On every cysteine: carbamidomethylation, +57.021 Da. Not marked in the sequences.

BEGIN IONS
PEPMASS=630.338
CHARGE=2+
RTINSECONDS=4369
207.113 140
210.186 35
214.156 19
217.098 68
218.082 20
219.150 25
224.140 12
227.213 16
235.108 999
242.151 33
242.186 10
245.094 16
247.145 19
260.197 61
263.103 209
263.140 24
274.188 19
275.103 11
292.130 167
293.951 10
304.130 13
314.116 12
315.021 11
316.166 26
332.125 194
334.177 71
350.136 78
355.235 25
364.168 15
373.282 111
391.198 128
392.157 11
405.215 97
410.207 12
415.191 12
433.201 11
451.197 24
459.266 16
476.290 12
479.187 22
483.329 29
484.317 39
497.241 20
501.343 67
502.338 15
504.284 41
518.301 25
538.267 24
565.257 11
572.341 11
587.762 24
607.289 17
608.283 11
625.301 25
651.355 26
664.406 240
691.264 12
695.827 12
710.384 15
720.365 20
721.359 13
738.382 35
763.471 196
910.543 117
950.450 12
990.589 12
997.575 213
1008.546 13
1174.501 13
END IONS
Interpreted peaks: y(2) (260.197), y(3) (373.282), y(4) (501.343), y(5) (664.406), y(6) (763.471), y(7) (910.543), y(8) (997.575), b(2) (263.103), b(3) (350.136), y(2)-18 (242.186), y(4)-18 (483.329), y(4)-17 (484.317), b(2)-18 (245.094), b(3)-18 (332.125), a(2) (235.108), internal-QL-28 (214.156), internal-FV-28 (219.150), internal-QL (242.151), internal-FV (247.145), internal-VY (263.140), internal-YQ (292.130), internal-SFV-18 (316.166), internal-SFV (334.177), internal-QLL (355.235), internal-VYQ (391.198), internal-YQL (405.215), internal-FVY (410.207), internal-SFVY (497.241), internal-VYQL (504.284), internal-YQLL (518.301), internal-FVYQ (538.267)
Top candidate: DFSFVYQLLK
Certainty: secure
Formula: C62H90N12O16; Share of listed intensity explained: 81%; Observed mass: 1258.661 Da; Residues the ladder does not order: D1-F2, L9-K10

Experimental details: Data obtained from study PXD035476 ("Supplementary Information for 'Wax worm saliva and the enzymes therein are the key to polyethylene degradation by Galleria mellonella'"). organism=Galleria mellonella. Conditions of this sample: material: saliva; time: larva; medium: beeswax. Enzymatic digestion was performed using trypsin. Measured on Q Exactive HF.